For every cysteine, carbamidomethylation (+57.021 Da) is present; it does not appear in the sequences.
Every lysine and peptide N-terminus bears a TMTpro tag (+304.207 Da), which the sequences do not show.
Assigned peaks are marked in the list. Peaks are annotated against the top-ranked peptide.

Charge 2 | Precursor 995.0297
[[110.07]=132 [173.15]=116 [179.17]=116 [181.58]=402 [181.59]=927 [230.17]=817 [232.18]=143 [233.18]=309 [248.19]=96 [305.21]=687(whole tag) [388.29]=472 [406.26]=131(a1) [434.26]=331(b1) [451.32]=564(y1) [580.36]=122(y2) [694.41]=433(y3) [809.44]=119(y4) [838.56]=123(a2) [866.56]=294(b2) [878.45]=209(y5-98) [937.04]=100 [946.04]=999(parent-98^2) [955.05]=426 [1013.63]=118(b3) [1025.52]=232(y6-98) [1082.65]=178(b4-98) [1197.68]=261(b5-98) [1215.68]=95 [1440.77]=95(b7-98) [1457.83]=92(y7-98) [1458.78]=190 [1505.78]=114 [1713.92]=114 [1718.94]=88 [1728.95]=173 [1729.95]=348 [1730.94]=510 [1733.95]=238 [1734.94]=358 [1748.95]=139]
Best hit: EKFS[+79.9663]DNEK (0.99)
Modifications: phosphorylation on S4; Mass error: +0.5 ppm; Share of listed intensity explained: 44%; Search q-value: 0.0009; Source protein: Ubiquitin carboxyl-terminal hydrolase 1, putative (PF3D7_0104300, Q8I296); Protein's organism: Plasmodium falciparum; Order not fixed by the main ion series: none

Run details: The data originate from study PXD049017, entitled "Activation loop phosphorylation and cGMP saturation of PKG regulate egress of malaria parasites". Source species: Plasmodium falciparum 3D7. Conditions of this sample: strain: 3D7; material: schizonts; treatment: compound 2 for 2 h then washout for 15 min; extract: phosphopeptides (SMOAC TiO2 and Fe-NTA), high pH reversed-phase fraction; tmt mix: PKG-GFP control, pkg T695A and pkg T695E lines (rapamycin treated), 3 biological x 2 technical replicates; fraction: 4. The peptides result from digestion with trypsin. Fragmentation: HCD; instrument: Orbitrap Eclipse.